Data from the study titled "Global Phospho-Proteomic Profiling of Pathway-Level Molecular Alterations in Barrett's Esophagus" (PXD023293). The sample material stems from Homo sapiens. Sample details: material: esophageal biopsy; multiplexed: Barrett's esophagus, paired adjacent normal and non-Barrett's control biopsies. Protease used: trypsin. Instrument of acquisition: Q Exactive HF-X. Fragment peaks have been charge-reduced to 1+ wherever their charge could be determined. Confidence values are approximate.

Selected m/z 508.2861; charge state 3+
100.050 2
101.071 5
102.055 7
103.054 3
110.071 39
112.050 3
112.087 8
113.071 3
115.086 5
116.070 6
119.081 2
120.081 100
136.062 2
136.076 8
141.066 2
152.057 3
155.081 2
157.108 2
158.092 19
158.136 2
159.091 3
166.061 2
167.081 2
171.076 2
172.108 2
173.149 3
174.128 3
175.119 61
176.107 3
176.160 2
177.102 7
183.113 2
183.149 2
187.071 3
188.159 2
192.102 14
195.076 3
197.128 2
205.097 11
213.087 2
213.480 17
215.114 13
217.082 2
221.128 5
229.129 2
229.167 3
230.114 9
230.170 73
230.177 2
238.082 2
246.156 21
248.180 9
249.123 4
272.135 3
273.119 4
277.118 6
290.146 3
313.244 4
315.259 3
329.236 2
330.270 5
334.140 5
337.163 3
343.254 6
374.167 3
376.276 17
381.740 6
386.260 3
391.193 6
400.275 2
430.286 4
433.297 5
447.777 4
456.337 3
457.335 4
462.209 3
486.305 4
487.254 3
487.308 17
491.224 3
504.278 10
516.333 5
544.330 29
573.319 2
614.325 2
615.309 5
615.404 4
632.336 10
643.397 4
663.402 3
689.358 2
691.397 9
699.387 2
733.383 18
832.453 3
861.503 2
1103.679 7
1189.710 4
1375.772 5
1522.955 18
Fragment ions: 175.119 is y1 +R, 290.146 is y2 +D, 391.193 is y3 +T, 504.278 is y4 +L, 632.336 is y5 +Q, 733.383 is y6 +T, 832.453 is y7 +V, 1189.710 is y8 +K(tmt), 1375.772 is y10 +GE, 205.097 is b2 +FG, 334.140 is b3 +E, 691.397 is b4 +K(tmt), 157.108 is y1-H2O, 158.092 is y1-NH3, 272.135 is y2-H2O, 273.119 is y2-NH3, 374.167 is y3-NH3, 487.254 is y4-NH3, 614.325 is y5-H2O, 615.309 is y5-NH3, 177.102 is a2, 663.402 is a4, 544.330 is GEK(tmt) internal, 643.397 is GEK(tmt)V internal, 101.071 is immonium Q, 102.055 is immonium E, 112.087 is immonium R-NH3, 120.081 is immonium F, 230.170 is intact tag
Putative peptide: FGEK(tmt)VTQLTDR - 99%
Modified residues: a TMT 6/10/11-plex tag on K4
Elemental formula: C64[13C]4H112N17[15N]O21
Theoretical neutral mass: 1521.8354 Da
Intensity explained: 54%
Bonds covered: 10 of 10
Organism: Homo sapiens
Order not shown by the fragments: none